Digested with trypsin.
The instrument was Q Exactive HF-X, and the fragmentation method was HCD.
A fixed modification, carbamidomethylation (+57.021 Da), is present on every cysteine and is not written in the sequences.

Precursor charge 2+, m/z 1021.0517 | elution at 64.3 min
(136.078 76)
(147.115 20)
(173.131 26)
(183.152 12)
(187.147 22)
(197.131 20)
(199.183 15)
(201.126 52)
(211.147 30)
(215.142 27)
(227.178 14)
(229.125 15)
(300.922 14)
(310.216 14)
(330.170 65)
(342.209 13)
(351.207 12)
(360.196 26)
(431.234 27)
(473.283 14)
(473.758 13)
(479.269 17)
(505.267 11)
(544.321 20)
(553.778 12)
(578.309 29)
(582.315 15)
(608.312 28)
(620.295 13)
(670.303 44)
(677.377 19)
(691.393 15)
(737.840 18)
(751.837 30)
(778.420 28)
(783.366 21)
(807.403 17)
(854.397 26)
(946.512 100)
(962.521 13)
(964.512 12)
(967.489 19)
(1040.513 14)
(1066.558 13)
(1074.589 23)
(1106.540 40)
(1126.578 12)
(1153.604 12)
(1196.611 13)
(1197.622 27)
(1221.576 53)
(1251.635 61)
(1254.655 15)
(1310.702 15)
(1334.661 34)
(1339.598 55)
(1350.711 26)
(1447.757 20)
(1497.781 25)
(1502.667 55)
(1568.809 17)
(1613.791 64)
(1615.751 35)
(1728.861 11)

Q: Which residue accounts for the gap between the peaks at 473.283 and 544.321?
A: Gap: 71.038 | Match: alanine (A) | Residue mass: 71.037

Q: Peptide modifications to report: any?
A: None.

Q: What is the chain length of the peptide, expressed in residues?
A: 18 residues.

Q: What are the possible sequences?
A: IPVYAFVGQVLAYDEQTK
Match probability: 99%
Other possibilities: none found

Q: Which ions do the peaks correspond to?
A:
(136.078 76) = imm. Y
(147.115 20) = y1
(173.131 26) = none
(183.152 12) = a2
(187.147 22) = none
(197.131 20) = none
(199.183 15) = none
(201.126 52) = none
(211.147 30) = b2
(215.142 27) = none
(227.178 14) = none
(229.125 15) = none
(300.922 14) = none
(310.216 14) = b3
(330.170 65) = none
(342.209 13) = none
(351.207 12) = none
(360.196 26) = int. PVY
(431.234 27) = int. PVYA
(473.283 14) = b4
(473.758 13) = none
(479.269 17) = none
(505.267 11) = y4
(544.321 20) = b5
(553.778 12) = none
(578.309 29) = int. PVYAF
(582.315 15) = none
(608.312 28) = none
(620.295 13) = y5
(670.303 44) = none
(677.377 19) = int. PVYAFV
(691.393 15) = b6
(737.840 18) = none
(751.837 30) = none
(778.420 28) = none
(783.366 21) = y6
(807.403 17) = none
(854.397 26) = y7
(946.512 100) = none
(962.521 13) = none
(964.512 12) = y17++
(967.489 19) = y8
(1040.513 14) = none
(1066.558 13) = y9
(1074.589 23) = none
(1106.540 40) = none
(1126.578 12) = none
(1153.604 12) = none
(1196.611 13) = none
(1197.622 27) = none
(1221.576 53) = none
(1251.635 61) = y11
(1254.655 15) = none
(1310.702 15) = none
(1334.661 34) = none
(1339.598 55) = none
(1350.711 26) = y12
(1447.757 20) = none
(1497.781 25) = y13
(1502.667 55) = none
(1568.809 17) = y14
(1613.791 64) = none
(1615.751 35) = none
(1728.861 11) = none

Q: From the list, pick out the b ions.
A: b2, b3, b4, b5 and b6.

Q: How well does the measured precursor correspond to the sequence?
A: The deviation from the calculated m/z of 1021.0357 is +15.7 ppm.

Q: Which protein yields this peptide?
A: Collagenase-like protease (yrrO, A0A1D2LTC6, Brochothrix thermosphacta), residues 325 to 342.